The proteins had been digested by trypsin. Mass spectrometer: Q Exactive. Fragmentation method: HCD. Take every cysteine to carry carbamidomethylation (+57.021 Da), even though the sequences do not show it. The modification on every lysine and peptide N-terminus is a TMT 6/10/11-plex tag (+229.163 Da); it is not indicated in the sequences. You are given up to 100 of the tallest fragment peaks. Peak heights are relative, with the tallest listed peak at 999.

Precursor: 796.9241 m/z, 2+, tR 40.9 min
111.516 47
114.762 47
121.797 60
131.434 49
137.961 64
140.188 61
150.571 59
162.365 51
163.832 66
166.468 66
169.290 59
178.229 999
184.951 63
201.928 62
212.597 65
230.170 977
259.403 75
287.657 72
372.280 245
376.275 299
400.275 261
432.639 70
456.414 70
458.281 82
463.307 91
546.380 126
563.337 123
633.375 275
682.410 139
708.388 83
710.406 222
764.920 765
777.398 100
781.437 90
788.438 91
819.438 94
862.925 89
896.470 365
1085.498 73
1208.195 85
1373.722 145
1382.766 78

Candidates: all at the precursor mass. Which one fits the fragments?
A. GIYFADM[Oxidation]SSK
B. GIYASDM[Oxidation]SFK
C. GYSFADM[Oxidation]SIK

A. How many b and y ions match? 7 for A, 3 for B and 1 for C.

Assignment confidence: very high, 99%
Identified fragments: 376.275 y1, 463.307 y2, 400.275 b2, 563.337 b3, 710.406 b4, 781.437 b5, 896.470 b6, 633.375 y4-CH4SO, 819.438 y6-CH4SO, 372.280 a2, 682.410 a4, 764.920 p-CH4SO^2, 230.170 whole tag